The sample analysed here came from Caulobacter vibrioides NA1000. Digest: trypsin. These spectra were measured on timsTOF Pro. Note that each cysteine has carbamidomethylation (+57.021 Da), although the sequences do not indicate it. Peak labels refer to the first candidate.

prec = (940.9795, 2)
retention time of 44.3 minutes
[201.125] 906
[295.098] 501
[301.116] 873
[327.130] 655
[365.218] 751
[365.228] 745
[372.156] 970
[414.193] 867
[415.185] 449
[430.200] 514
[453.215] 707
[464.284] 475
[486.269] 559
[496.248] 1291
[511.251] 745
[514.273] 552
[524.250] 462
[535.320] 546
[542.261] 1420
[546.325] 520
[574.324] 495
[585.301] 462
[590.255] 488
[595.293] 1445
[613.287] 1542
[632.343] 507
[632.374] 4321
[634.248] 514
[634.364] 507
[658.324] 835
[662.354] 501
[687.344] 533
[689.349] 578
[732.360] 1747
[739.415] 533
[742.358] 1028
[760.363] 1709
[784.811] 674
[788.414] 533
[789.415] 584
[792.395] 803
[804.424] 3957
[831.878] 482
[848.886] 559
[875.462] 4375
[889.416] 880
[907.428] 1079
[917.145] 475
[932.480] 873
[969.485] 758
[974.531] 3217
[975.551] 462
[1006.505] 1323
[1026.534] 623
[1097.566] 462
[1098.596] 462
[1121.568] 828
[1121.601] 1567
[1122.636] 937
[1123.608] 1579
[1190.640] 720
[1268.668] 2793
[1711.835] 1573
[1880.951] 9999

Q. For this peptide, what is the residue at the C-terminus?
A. K, lysine.

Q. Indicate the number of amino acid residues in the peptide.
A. 20 residues.

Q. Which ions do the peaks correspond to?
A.
365.218 → y(3) +FAK
464.284 → y(4) +V
535.320 → y(5) +A
632.374 → y(6) +P
804.424 → y(8) +GD
875.462 → y(9) +A
974.531 → y(10) +V
1121.601 → y(11) +F
1268.668 → y(12) +F
542.261 → b(7)
613.287 → b(8) +A
760.363 → b(9) +F
907.428 → b(10) +F
1006.505 → b(11) +V
201.125 → y(2)-NH3
453.215 → b(6)-H2O
524.250 → b(7)-H2O
595.293 → b(8)-H2O
742.358 → b(9)-H2O
889.416 → b(10)-H2O
585.301 → a(8)
932.480 → prec-NH3++
1880.951 → prec
301.116 → GAGD internal
486.269 → PAVFA internal

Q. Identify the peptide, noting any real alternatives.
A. GLGAGDAAFFVAGDPAVFAK, probability 99%

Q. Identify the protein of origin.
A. Aspartate--tRNA(Asp/Asn) ligase (aspS, Q9A734), residues 404 to 423.

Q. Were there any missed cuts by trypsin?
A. It has none.

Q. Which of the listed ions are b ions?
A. b7, b8, b9, b10 and b11.